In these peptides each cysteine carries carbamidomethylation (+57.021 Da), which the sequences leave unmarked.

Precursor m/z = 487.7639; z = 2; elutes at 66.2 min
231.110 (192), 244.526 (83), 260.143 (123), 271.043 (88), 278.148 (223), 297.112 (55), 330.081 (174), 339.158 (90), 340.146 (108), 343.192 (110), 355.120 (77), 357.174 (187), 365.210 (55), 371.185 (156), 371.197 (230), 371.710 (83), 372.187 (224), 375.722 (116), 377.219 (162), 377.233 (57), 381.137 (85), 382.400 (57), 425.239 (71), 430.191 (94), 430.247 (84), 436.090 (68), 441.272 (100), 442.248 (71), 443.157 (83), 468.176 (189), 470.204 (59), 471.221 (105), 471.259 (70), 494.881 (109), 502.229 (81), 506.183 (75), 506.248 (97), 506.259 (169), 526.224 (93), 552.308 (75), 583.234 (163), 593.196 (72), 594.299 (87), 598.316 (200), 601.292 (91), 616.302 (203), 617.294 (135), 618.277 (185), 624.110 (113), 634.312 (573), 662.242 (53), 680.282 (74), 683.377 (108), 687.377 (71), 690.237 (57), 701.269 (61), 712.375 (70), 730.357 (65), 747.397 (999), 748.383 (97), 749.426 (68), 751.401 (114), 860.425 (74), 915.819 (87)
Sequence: GGLLQEVMK (almost certain)
Mods: none | Molecular formula: C42H75N11O13S | Share of listed intensity explained: 35% | Observed mass: 973.513 Da | Order taken from the database: G1-L3, M8-K9
Fragment assignments:
231.110 192 unassigned
244.526 83 unassigned
260.143 123 unassigned
271.043 88 unassigned
278.148 223 y2
297.112 55 unassigned
330.081 174 unassigned
339.158 90 unassigned
340.146 108 unassigned
343.192 110 unassigned
355.120 77 unassigned
357.174 187 int. QEV
365.210 55 unassigned
371.185 156 unassigned
371.197 230 unassigned
371.710 83 unassigned
372.187 224 unassigned
375.722 116 unassigned
377.219 162 y3
377.233 57 unassigned
381.137 85 unassigned
382.400 57 unassigned
425.239 71 unassigned
430.191 94 unassigned
430.247 84 unassigned
436.090 68 unassigned
441.272 100 unassigned
442.248 71 unassigned
443.157 83 unassigned
468.176 189 unassigned
470.204 59 unassigned
471.221 105 unassigned
471.259 70 unassigned
494.881 109 unassigned
502.229 81 unassigned
506.183 75 unassigned
506.248 97 unassigned
506.259 169 y4
526.224 93 unassigned
552.308 75 unassigned
583.234 163 unassigned
593.196 72 unassigned
594.299 87 unassigned
598.316 200 b6
601.292 91 unassigned
616.302 203 y5-H2O
617.294 135 y5-NH3
618.277 185 unassigned
624.110 113 unassigned
634.312 573 y5
662.242 53 unassigned
680.282 74 unassigned
683.377 108 unassigned
687.377 71 unassigned
690.237 57 unassigned
701.269 61 unassigned
712.375 70 unassigned
730.357 65 unassigned
747.397 999 y6
748.383 97 unassigned
749.426 68 unassigned
751.401 114 unassigned
860.425 74 unassigned
915.819 87 unassigned

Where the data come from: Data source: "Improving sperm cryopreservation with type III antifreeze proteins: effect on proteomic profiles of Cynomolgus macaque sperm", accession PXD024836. Washed sperm were sonicated in lysis buffer, and protein was quantified by BCA and digested with trypsin. Peptides were separated on a 25 cm C18 column with a nanoElute UHPLC and analysed label-free on a timsTOF Pro in PASEF mode. Sample details: organism: Macaca fascicularis; material: sperm. Enzyme: trypsin. Acquisition was done on timsTOF Pro.